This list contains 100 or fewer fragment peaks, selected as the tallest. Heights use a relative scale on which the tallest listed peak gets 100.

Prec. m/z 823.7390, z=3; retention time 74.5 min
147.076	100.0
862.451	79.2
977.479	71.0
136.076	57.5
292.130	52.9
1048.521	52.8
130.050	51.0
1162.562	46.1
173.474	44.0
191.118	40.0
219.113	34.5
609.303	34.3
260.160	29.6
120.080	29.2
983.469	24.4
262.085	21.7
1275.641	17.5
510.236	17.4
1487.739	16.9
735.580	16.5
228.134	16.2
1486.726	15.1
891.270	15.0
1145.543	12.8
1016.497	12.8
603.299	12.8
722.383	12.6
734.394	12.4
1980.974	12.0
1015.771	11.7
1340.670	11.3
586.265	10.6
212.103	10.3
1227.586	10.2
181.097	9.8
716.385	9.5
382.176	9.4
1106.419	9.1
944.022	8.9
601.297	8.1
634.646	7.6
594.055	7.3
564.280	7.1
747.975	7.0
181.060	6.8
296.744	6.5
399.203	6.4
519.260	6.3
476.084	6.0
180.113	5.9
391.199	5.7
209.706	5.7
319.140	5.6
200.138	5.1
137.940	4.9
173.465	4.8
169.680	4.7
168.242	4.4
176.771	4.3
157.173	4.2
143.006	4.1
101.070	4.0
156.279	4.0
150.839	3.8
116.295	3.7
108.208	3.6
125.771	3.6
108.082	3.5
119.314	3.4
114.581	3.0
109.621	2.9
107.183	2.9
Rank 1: AFYQVLNM[Oxidation]PNLNADQRNGFIQ (near certain)
PTMs: oxidation on M8
Monoisotopic mass: 2468.1907 Da
Bonds covered: 14 of 20
Protein match: Immunoglobulin G-binding protein A (spa, P38507)
Observed mass: 2468.195 Da
Order taken from the database: A1-F2, N7-M8, P9-N10, R16-F19
Peak identities: 101.070 -> imm. Q | 120.080 -> imm. F | 130.050 -> y1-NH3 | 136.076 -> imm. Y | 147.076 -> y1 | 191.118 -> a2 | 200.138 -> int QV-CO | 212.103 -> int PN | 219.113 -> b2 | 228.134 -> int QV | 260.160 -> y2 | 262.085 -> int NM[Oxidation] | 292.130 -> int YQ | 319.140 -> int NGF | 382.176 -> b3 | 391.199 -> int YQV | 510.236 -> b4 | 609.303 -> b5 | 722.383 -> b6 | 734.394 -> y6 | 862.451 -> y7 | 977.479 -> y8 | 983.469 -> b8 | 1048.521 -> y9 | 1145.543 -> y10-NH3 | 1162.562 -> y10 | 1275.641 -> y11 | 1486.726 -> y13 | 1487.739 -> y13 iso1

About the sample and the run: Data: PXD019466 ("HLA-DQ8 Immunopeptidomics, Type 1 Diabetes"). The sample analysed here came from Homo sapiens. Conditions of this sample: material: B lymphoblastoid cells (EBV-transformed), HLA-DQ8 immunopurified peptides; extract: anti-HLA-DQ immunoaffinity, acid elution. No protease was used to prepare these peptides. These spectra were measured on Orbitrap Fusion.